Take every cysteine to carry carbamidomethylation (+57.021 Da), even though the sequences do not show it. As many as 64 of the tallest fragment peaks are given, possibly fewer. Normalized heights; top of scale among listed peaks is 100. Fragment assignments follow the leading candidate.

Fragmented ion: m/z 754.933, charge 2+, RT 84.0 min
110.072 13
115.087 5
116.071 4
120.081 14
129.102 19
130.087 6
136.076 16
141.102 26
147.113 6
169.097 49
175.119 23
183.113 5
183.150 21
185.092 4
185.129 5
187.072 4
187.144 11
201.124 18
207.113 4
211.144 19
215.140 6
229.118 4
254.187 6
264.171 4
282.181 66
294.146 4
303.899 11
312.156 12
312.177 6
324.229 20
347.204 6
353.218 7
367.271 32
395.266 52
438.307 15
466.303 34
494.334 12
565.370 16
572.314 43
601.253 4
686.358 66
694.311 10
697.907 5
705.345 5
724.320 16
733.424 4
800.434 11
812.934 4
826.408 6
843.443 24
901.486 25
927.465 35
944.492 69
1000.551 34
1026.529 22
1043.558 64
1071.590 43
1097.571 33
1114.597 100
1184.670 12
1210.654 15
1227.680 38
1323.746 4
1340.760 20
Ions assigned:
141.10 → a2
169.10 → b2
175.12 → y1
183.11 → internal VT-H2O
183.15 → internal PI-CO
185.13 → internal IA
201.12 → internal VT
211.14 → internal PI
254.19 → a3
264.17 → b3-H2O
282.18 → b3
324.23 → internal PII
347.20 → y3
367.27 → a4
395.27 → b4
438.31 → a5
466.30 → b5
494.33 → internal PIIAV
565.37 → b6
572.31 → y5
686.36 → y6
843.44 → y7
927.47 → y8-NH3
944.49 → y8
1026.53 → y9-NH3
1043.56 → y9
1097.57 → y10-NH3
1114.60 → y10
1210.65 → y11-NH3
1227.68 → y11
1323.75 → y12-NH3
1340.76 → y12
Candidate sequences:
* APIIAVTR(cit)NPQTAR [0.99]
Molecular formula: C65H113N21O20
Share of listed intensity explained: 74%
Bond coverage: 10 of 13
Order not fixed by the main ion series: A1-P2, P10-Q11, T12-A13

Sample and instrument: organism=Homo sapiens. The proteins underwent trypsin digestion. Fragmented using HCD.